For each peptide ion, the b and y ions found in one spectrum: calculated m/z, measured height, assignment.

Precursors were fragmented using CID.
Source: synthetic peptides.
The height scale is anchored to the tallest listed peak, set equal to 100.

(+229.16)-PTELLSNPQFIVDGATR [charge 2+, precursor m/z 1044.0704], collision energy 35
404.225 : 96 "y(4)+"; 428.271 : 9 "b(2)+"; 519.252 : 10 "y(5)+"; 557.313 : 73 "b(3)+"; 618.321 : 8 "y(6)+";
652.833 : 3 "y(12)++"; 670.397 : 54 "b(4)+"; 731.405 : 10 "y(7)+"; 783.481 : 68 "b(5)+"; 830.439 : 2 "y(15)++";
870.513 : 39 "b(6)+"; 878.473 : 17 "y(8)+"; 880.963 : 5 "y(16)++"; 984.556 : 100 "b(7)+"; 1006.532 : 19 "y(9)+";
1081.609 : 6 "b(8)+"; 1103.584 : 78 "y(10)+"; 1209.668 : 11 "b(9)+"; 1217.627 : 36 "y(11)+"; 1304.659 : 66 "y(12)+";
1356.736 : 17 "b(10)+"; 1417.743 : 33 "y(13)+"; 1469.820 : 16 "b(11)+"; 1530.828 : 31 "y(14)+"; 1568.889 : 13 "b(12)+";
1659.870 : 8 "y(15)+"; 1683.916 : 92 "b(13)+"; 1760.918 : 4 "y(16)+"; 1811.974 : 4 "b(15)+"; 1913.022 : 10 "b(16)+"

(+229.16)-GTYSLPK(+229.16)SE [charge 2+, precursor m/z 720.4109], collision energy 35
287.192 : 4 "b(1)+"; 345.205 : 2 "y(4)++"; 388.239 : 6 "b(2)+"; 526.795 : 1 "y(7)++"; 551.303 : 9 "b(3)+";
577.319 : 3 "y(8)++"; 592.350 : 4 "y(3)+"; 603.368 : 28 "b(7)++"; 638.335 : 28 "b(4)+"; 646.884 : 23 "b(8)++";
689.403 : 100 "y(4)+"; 751.419 : 25 "b(5)+"; 802.487 : 11 "y(5)+"; 848.472 : 1 "b(6)+"; 889.519 : 13 "y(6)+";
1052.583 : 8 "y(7)+"; 1153.630 : 5 "y(8)+"

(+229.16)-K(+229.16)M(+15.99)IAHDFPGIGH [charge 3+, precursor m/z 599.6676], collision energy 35
213.098 : 11 "y(2)+"; 294.218 : 3 "b(1)++"; 326.182 : 2 "y(3)+"; 367.735 : 2 "b(2)++"; 383.204 : 4 "y(4)+";
424.277 : 3 "b(3)++"; 440.209 : 11 "y(8)++"; 459.796 : 4 "b(4)++"; 475.728 : 1 "y(9)++"; 480.257 : 24 "y(5)+";
528.325 : 10 "b(5)++"; 532.270 : 2 "y(10)++"; 585.839 : 64 "b(6)++"; 587.428 : 13 "b(1)+"; 605.787 : 1 "y(11)++";
627.325 : 41 "y(6)+"; 659.373 : 65 "b(7)++"; 707.899 : 6 "b(8)++"; 734.464 : 2 "b(2)+"; 736.410 : 24 "b(9)++";
742.352 : 4 "y(7)+"; 792.952 : 56 "b(10)++"; 821.463 : 100 "b(11)++"; 879.411 : 2 "y(8)+"; 918.585 : 2 "b(4)+";
950.448 : 2 "y(9)+"; 1170.671 : 2 "b(6)+"

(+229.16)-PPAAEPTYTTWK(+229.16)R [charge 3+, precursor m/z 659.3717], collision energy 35
266.692 : 1 "y(2)++"; 359.732 : 1 "y(3)++"; 410.256 : 2 "y(4)++"; 460.779 : 1 "y(5)++"; 495.313 : 8 "b(3)+";
532.377 : 2 "y(2)+"; 542.311 : 5 "y(6)++"; 566.350 : 11 "b(4)+"; 592.835 : 3 "y(7)++"; 641.361 : 100 "y(8)++";
695.393 : 56 "b(5)+"; 705.883 : 5 "y(9)++"; 718.456 : 3 "y(3)+"; 741.401 : 5 "y(10)++"; 776.920 : 7 "y(11)++";
819.504 : 3 "y(4)+"; 825.446 : 65 "y(12)++"; 893.493 : 9 "b(7)+"; 901.498 : 30 "b(12)++"; 920.552 : 5 "y(5)+";
1056.556 : 1 "b(8)+"; 1083.615 : 2 "y(6)+"; 1184.662 : 1 "y(7)+"; 1281.715 : 11 "y(8)+"; 1481.795 : 1 "y(10)+";
1649.885 : 2 "y(12)+"

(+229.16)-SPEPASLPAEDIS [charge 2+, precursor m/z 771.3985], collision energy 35
317.202 : 4 "b(1)+"; 414.255 : 2 "b(2)+"; 543.298 : 39 "b(3)+"; 631.293 : 59 "y(6)+"; 640.350 : 2 "b(4)+";
711.387 : 9 "b(5)+"; 744.377 : 15 "y(7)+"; 798.419 : 15 "b(6)+"; 831.409 : 4 "y(8)+"; 911.504 : 100 "b(7)+";
999.499 : 31 "y(10)+"; 1079.593 : 4 "b(9)+"; 1208.636 : 6 "b(10)+"; 1225.595 : 4 "y(12)+"; 1323.663 : 7 "b(11)+"

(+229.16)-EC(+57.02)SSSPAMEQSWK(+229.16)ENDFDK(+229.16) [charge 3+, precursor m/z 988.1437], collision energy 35
359.213 : 6 "b(1)+"; 376.276 : 36 "y(1)+"; 377.203 : 5 "y(4)++"; 491.303 : 5 "y(2)+"; 519.243 : 4 "b(2)+";
606.275 : 5 "b(3)+"; 638.371 : 40 "y(3)+"; 677.374 : 6 "y(7)++"; 693.307 : 10 "b(4)+"; 753.398 : 9 "y(4)+";
770.414 : 9 "y(8)++"; 780.340 : 18 "b(5)+"; 813.930 : 7 "y(9)++"; 867.441 : 17 "y(5)+"; 877.392 : 2 "b(6)+";
877.959 : 13 "y(10)++"; 942.481 : 10 "y(11)++"; 948.429 : 13 "b(7)+"; 996.484 : 3 "y(6)+"; 1008.001 : 3 "y(12)++";
1043.519 : 2 "y(13)++"; 1048.495 : 20 "b(14)++"; 1079.470 : 8 "b(8)+"; 1092.046 : 15 "y(14)++"; 1105.517 : 13 "b(15)++";
1135.562 : 8 "y(15)++"; 1163.030 : 92 "b(16)++"; 1179.078 : 4 "y(16)++"; 1208.512 : 13 "b(9)+"; 1222.594 : 8 "y(17)++";
1236.564 : 6 "b(17)++"; 1294.078 : 100 "b(18)++"; 1302.609 : 12 "y(18)++"; 1336.571 : 7 "b(10)+"; 1353.741 : 4 "y(7)+";
1423.603 : 4 "b(11)+"; 1539.821 : 2 "y(8)+"; 1609.682 : 3 "b(12)+"; 1626.853 : 4 "y(9)+"; 1754.911 : 1 "y(10)+"

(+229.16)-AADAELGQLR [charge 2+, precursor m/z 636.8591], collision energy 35
288.203 : 2 "y(2)+"; 301.207 : 12 "b(1)+"; 372.244 : 9 "b(2)+"; 416.262 : 2 "y(3)+"; 473.283 : 5 "y(4)+";
486.759 : 5 "y(9)++"; 487.271 : 96 "b(3)+"; 558.308 : 12 "b(4)+"; 586.367 : 51 "y(5)+"; 687.351 : 58 "b(5)+";
715.410 : 5 "y(6)+"; 786.447 : 100 "y(7)+"; 800.435 : 18 "b(6)+"; 857.457 : 10 "b(7)+"; 901.474 : 11 "y(8)+";
972.511 : 17 "y(9)+"; 985.515 : 20 "b(8)+"; 1098.599 : 14 "b(9)+"

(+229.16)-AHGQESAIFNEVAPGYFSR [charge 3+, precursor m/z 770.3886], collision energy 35
262.151 : 1 "y(2)+"; 513.256 : 15 "y(9)++"; 572.283 : 1 "y(4)+"; 585.809 : 7 "b(9)++"; 643.812 : 15 "y(11)++";
700.354 : 2 "y(12)++"; 735.872 : 3 "y(13)++"; 752.389 : 4 "b(5)+"; 756.886 : 24 "b(12)++"; 779.388 : 1 "y(14)++";
792.404 : 100 "b(13)++"; 797.394 : 48 "y(7)+"; 839.421 : 1 "b(6)+"; 840.931 : 2 "b(14)++"; 896.462 : 21 "y(8)+";
907.939 : 1 "y(16)++"; 910.458 : 4 "b(7)+"; 1023.542 : 8 "b(8)+"; 1024.507 : 10 "b(17)++"; 1025.505 : 9 "y(9)+";
1068.023 : 1 "b(18)++"; 1139.548 : 8 "y(10)+"; 1170.610 : 3 "b(9)+"; 1286.616 : 6 "y(11)+"

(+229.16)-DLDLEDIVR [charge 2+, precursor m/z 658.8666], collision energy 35
274.187 : 3 "y(2)+"; 345.197 : 24 "b(1)+"; 387.271 : 75 "y(3)+"; 430.230 : 3 "y(7)++"; 458.281 : 7 "b(2)+";
502.298 : 27 "y(4)+"; 573.308 : 89 "b(3)+"; 631.341 : 17 "y(5)+"; 686.392 : 11 "b(4)+"; 744.425 : 73 "y(6)+";
815.435 : 27 "b(5)+"; 859.452 : 8 "y(7)+"; 930.462 : 100 "b(6)+"; 972.536 : 21 "y(8)+"; 1043.546 : 18 "b(7)+";
1142.614 : 18 "b(8)+"

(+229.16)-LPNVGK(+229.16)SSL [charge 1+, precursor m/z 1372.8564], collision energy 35
554.350 : 2 "b(3)+"; 653.418 : 4 "b(4)+"; 663.424 : 2 "y(4)+"; 710.440 : 2 "b(5)+"; 720.445 : 7 "y(5)+";
819.514 : 4 "y(6)+"; 933.557 : 1 "y(7)+"; 1030.609 : 100 "y(8)+"; 1067.698 : 18 "b(6)+"; 1154.730 : 9 "b(7)+";
1241.762 : 7 "b(8)+"

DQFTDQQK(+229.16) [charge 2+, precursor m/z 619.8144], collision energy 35
244.093 : 39 "b(2)+"; 374.214 : 9 "y(4)++"; 376.276 : 100 "y(1)+"; 391.161 : 28 "b(3)+"; 492.209 : 37 "b(4)+";
498.272 : 81 "y(6)++"; 504.334 : 70 "y(2)+"; 562.301 : 20 "y(7)++"; 632.393 : 17 "y(3)+"; 735.294 : 28 "b(6)+";
747.420 : 46 "y(4)+"; 848.468 : 67 "y(5)+"; 863.353 : 52 "b(7)+"; 995.536 : 43 "y(6)+"